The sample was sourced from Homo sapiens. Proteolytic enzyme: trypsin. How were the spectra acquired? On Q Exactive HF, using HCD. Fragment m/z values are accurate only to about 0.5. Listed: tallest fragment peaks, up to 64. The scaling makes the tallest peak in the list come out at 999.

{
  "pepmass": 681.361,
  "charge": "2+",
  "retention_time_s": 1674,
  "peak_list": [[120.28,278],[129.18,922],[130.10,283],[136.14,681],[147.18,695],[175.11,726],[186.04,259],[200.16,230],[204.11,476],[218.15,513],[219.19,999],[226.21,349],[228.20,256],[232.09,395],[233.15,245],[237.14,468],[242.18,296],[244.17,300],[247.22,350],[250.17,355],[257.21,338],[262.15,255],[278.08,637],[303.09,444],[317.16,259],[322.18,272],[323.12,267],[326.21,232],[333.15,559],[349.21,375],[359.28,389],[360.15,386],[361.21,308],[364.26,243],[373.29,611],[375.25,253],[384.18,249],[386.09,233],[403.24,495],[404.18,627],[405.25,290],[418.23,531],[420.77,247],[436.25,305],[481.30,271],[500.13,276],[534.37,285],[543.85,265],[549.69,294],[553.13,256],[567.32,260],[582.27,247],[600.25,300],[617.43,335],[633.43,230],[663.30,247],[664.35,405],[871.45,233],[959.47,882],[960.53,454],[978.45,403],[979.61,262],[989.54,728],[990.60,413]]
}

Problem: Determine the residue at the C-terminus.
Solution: That is arginine (R).

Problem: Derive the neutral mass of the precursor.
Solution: First m/z − 1.00728, then × 2: 1360.707 Da.

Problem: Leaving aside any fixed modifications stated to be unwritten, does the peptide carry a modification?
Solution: No, none.

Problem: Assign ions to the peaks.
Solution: 175.11 y1 +R | 373.29 y3 +VV | 617.43 y5 +ED | 959.47 y9 | 247.22 b2 +FV | 403.24 b3 +R | 989.54 b9 | 219.19 a2 | 375.25 a3 | 960.53 y9 isotope | 990.60 b9 isotope

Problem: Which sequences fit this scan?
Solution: FVRPSGTEDVVR
Conf.: 0.99

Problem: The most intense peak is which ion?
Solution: The identity of the m/z 219.19 peak is a2: the first 2 residues (FV), charge 1+, minus CO.